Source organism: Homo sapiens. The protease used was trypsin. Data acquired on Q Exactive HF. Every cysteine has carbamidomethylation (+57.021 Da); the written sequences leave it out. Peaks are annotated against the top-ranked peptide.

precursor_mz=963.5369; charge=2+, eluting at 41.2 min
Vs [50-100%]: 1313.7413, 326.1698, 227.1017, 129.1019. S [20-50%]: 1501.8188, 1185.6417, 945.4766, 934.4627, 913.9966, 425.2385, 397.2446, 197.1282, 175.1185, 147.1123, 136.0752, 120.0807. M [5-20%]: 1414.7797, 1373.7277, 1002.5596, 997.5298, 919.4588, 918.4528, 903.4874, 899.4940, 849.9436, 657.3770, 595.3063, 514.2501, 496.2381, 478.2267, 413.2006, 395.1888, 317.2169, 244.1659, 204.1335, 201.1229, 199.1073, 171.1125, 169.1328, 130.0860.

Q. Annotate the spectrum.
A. 326.17 [b3] | 1313.74 [y12] | 129.10 [y1-18] | 227.10 [PQ[+0.9840] internal] | 1501.82 [y14] | 147.11 [y1] | 914.00 [y17^2] | 197.13 [b2] | 425.24 [b4] | 397.24 [a4] | 317.22 [y3] | 199.11 [TP internal] | 595.31 [b6-18] | 903.49 [y8] | 169.13 [a2] | 1414.78 [y13] | 204.13 [y2] | 130.09 [y1-17] | 514.25 [PQ[+0.9840]VST internal] | 1002.56 [y9] | 171.11 [LG internal] | 657.38 [y12^2] | 413.20 [PQ[+0.9840]VS internal]

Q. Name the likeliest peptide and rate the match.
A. VPQ[+0.9840]VSTPTLVEVSRN[+0.9840]LGK (prob. 0.99)